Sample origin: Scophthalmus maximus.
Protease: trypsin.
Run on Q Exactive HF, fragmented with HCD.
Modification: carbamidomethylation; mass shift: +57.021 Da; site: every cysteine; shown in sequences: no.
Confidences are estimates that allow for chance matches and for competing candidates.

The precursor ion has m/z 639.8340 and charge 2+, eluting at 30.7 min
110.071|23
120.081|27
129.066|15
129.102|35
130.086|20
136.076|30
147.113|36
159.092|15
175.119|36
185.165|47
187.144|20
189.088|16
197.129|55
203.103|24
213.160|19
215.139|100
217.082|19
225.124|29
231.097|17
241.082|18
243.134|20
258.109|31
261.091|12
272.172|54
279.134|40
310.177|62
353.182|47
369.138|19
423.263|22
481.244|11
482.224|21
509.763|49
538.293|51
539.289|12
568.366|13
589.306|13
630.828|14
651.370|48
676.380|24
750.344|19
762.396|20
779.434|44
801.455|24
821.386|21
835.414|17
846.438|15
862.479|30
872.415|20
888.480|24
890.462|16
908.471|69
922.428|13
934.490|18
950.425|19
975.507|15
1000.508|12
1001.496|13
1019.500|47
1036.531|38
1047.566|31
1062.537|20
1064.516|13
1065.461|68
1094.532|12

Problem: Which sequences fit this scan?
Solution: ELQEQIDIYK
P(correct): 0.99

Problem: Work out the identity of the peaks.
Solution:
m/z 147.113: y1
m/z 310.177: y2
m/z 423.263: y3
m/z 538.293: y4
m/z 651.370: y5
m/z 779.434: y6
m/z 908.471: y7
m/z 1036.531: y8
m/z 243.134: b2
m/z 129.102: y1-H2O
m/z 130.086: y1-NH3
m/z 762.396: y6-NH3
m/z 890.462: y7-H2O
m/z 1019.500: y8-NH3
m/z 509.763: y8-H2O^2
m/z 225.124: b2-H2O
m/z 353.182: b3-H2O
m/z 482.224: b4-H2O
m/z 215.139: a2
m/z 630.828: prec-H2O^2
m/z 258.109: int. QE
m/z 136.076: imm. Y

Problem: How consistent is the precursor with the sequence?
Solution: Calculation gives m/z 639.8324, hence an error of +2.4 ppm.